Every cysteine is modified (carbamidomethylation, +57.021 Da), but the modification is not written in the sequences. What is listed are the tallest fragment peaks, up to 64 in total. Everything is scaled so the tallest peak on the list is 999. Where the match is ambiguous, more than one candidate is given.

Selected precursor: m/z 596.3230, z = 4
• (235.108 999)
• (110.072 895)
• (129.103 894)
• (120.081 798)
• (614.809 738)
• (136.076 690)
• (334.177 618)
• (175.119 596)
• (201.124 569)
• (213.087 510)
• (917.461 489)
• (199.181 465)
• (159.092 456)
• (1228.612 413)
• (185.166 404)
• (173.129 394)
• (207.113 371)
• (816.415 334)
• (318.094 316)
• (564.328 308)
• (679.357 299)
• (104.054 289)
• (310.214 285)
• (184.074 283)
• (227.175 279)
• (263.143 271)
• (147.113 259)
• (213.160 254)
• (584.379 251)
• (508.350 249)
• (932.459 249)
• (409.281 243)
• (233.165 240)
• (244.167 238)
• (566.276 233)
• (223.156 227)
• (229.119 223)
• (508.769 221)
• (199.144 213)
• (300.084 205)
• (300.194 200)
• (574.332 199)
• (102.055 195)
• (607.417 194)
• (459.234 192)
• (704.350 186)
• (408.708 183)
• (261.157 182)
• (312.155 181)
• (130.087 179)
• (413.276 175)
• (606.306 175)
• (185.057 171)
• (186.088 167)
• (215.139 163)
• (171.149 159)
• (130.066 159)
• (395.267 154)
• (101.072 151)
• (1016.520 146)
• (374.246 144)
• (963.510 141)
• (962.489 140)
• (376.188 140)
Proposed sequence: LLTVVVIDSDVPDVTHDNFKR, 90%
Modified residues: none
Elemental formula: C106H172N28O34
Mass error: +1.6 ppm
Intensity explained: 42%
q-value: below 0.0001
Source protein: Large ribosomal subunit protein mL38 (mrpl35, Q7RXV8)
Position in protein: 272-292
Order taken from the database: T3-V11, N18-K20
Annotation: [(175.119, "y1+"), (564.328, "y4+"), (679.357, "y5+"), (816.415, "y6+"), (408.708, "y6++"), (917.461, "y7+"), (459.234, "y7++"), (1016.520, "y8+"), (508.769, "y8++"), (566.276, "y9++"), (1228.612, "y10+"), (614.809, "y10++"), (227.175, "b2+"), (310.214, "b3-H2O+"), (409.281, "b4-H2O+"), (508.350, "b5-H2O+"), (607.417, "b6-H2O+"), (199.181, "a2+"), (300.084, "internal-DSD-H2O"), (300.194, "internal-TVV"), (312.155, "internal-DVP"), (318.094, "internal-DSD"), (413.276, "internal-LTVV"), (110.072, "immonium H"), (120.081, "immonium F")]

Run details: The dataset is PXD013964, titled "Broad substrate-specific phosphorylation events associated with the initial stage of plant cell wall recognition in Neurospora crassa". The analysed material came from Neurospora crassa. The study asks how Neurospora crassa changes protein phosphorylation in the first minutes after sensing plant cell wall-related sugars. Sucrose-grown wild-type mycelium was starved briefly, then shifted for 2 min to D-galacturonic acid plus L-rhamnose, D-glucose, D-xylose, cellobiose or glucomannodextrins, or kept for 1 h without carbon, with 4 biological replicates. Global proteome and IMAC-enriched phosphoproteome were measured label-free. The sample: strain: FGSC 2489; genotype: wild type; medium: Vogel's salts, pre-grown on 2% sucrose; treatment: cellobiose; dose: 0.5%; time: 2 minute. Proteins were subjected to digestion with trypsin. What were the spectra measured on? Q Exactive.